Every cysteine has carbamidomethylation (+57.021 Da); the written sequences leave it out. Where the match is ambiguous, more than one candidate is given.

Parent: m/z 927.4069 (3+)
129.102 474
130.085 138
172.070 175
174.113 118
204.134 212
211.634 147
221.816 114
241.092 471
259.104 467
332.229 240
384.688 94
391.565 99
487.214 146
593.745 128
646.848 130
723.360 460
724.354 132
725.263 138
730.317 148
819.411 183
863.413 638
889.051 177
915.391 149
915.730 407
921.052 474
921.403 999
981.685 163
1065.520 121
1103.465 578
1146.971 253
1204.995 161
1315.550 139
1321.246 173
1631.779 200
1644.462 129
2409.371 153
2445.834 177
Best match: NGSLDSPGKQDTEEDEEEDEKDKGK isolated at M+1, 90%
Elemental formula: C110H175N31O53
Backbone bonds with an ion: 8 of 24
Protein match: Nuclear migration protein nudC (NUDC, Q9Y266)
Peak labels: 204.13 (y2); 332.23 (y3); 819.41 (y7); 1103.47 (y19^2); 889.05 (y24^3); 172.07 (b2); 259.10 (b3); 487.21 (b5); 129.10 (y1-H2O); 130.09 (y1-NH3); 241.09 (b3-H2O); 921.05 (p-H2O^3); 921.40 (p-NH3^3)

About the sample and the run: Sampled organism(s): Homo sapiens. Digest: trypsin. Fragmentation | HCD.